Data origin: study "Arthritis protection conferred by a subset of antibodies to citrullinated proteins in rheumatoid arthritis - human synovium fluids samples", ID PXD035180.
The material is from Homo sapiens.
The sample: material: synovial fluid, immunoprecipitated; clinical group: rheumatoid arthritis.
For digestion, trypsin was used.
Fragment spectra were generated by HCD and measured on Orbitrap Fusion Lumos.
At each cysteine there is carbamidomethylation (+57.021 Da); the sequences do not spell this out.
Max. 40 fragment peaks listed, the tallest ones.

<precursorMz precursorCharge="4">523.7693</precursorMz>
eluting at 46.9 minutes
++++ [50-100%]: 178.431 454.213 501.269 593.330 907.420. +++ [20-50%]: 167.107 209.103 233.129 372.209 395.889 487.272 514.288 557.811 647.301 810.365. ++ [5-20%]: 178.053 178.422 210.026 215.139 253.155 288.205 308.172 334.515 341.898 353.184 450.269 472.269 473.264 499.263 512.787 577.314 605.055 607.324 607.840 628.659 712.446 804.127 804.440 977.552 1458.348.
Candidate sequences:
1. AHVDALRTHLAPYS[Formyl]DELR: 0.85
Modified residues: formylation on S14 | Elemental formula: C91H142N28O29 | Monoisotopic mass: 2091.0498 Da | Intensity explained: 61% | From protein: Apolipoprotein A-I (APOA1, P02647) | Protein's organism: Homo sapiens
Ions assigned:
209.103 → b2
288.205 → y2
308.172 → b3
334.515 → b9³⁺
372.209 → b10³⁺
395.889 → b11³⁺
454.213 → y7²⁺
501.269 → b9²⁺
557.811 → b10²⁺
593.330 → b11²⁺
607.324 → b6
628.659 → y16³⁺
647.301 → y5
810.365 → y6
907.420 → y7